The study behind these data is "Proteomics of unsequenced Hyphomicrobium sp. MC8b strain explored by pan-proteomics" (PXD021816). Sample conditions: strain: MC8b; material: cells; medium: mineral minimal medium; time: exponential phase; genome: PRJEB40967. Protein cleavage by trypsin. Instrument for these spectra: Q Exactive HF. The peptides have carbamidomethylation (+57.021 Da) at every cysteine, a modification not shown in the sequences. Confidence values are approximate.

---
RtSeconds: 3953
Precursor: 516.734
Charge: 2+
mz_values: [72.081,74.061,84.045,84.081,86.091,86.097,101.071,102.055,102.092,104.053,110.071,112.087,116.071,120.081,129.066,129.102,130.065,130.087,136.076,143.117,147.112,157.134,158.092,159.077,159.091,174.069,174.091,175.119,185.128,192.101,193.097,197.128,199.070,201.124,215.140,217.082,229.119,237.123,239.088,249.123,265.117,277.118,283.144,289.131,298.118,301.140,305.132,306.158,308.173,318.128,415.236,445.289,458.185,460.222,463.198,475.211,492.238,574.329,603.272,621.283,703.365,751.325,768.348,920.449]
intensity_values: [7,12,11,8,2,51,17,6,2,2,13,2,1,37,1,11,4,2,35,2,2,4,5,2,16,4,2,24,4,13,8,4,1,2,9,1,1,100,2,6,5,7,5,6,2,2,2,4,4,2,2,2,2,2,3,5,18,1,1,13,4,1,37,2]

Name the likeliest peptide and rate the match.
{"TYFEWMR": "99%"}

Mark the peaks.
a2 (237.12); immonium F (120.08); y5 (768.35); immonium Y (136.08); y1 (175.12); y3 (492.24); immonium W (159.09); y4 (621.28); a1 (74.06); immonium E-H2O (84.05); FE internal (277.12); y2-NH3 (289.13); immonium E (102.06); FE-CO internal (249.12); b2 (265.12); y3-NH3 (475.21); y1-NH3 (158.09); y2 (306.16); FEW internal (463.20); immonium M (104.05); immonium R-NH3 (112.09); WM internal (318.13); y5-NH3 (751.33); y4-H2O (603.27)

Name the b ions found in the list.
b2.

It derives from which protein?
Valine--tRNA ligase (valS, A0A1I7NEK1, Hyphomicrobium facile), residues 427 to 433 (other genes whose proteins hold it: 1).